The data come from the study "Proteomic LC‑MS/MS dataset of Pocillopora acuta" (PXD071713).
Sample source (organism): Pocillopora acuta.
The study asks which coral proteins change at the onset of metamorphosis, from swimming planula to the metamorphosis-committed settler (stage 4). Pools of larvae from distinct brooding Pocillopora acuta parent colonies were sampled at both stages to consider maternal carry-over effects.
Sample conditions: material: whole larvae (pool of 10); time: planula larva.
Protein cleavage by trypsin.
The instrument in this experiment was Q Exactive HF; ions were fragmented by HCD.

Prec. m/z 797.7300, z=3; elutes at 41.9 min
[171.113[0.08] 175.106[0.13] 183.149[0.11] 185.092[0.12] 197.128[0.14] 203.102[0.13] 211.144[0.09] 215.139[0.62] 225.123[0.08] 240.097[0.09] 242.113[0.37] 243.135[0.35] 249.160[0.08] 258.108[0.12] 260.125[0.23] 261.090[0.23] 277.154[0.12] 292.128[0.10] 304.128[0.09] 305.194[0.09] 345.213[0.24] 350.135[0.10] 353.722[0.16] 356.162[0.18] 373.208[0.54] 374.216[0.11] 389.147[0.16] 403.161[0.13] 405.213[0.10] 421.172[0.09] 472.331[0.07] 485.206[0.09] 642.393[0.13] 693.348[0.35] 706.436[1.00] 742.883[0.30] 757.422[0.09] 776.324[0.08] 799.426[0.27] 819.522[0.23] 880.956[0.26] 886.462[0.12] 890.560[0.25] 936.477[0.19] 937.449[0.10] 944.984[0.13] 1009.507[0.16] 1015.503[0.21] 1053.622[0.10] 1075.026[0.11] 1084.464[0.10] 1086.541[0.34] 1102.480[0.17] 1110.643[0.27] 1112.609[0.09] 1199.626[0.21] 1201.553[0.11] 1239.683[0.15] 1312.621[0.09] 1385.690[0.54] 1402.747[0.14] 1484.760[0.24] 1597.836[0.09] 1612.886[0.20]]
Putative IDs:
#1 ELMEQYLVGELAEEDRIPEK	99%
Mods: none | Elemental formula: C104H167N25O37S | Error: +0.3 ppm | Intensity explained: 58% | Bonds covered: 14 of 19 | Neutral mass: 2390.168 Da
Peak labels: y3 at 373.21 | y5 at 642.39 | y6 at 757.42 | y7 at 886.46 | y8 at 1015.50 | y9 at 1086.54 | y10 at 1199.63 | y12 at 1385.69 | y12²⁺ at 693.35 | y13 at 1484.76 | y13²⁺ at 742.88 | y14 at 1597.84 | y14²⁺ at 799.43 | y15²⁺ at 880.96 | y16²⁺ at 944.98 | y17²⁺ at 1009.51 | y18²⁺ at 1075.03 | b2 at 243.14 | y16-NH3²⁺ at 936.48 | b2-H2O at 225.12 | b3-H2O at 356.16 | b4-H2O at 485.21 | b6-H2O at 776.32 | a2 at 215.14 | int(IP-CO) at 183.15 | int(IP) at 211.14 | int(EQ-H2O) at 240.10 | int(YL-CO) at 249.16 | int(EQ) at 258.11 | int(ME) at 261.09 | int(YL) at 277.15 | int(QY) at 292.13 | int(MEQ) at 389.15 | int(EQY-H2O) at 403.16 | int(QYL) at 405.21 | int(EQY) at 421.17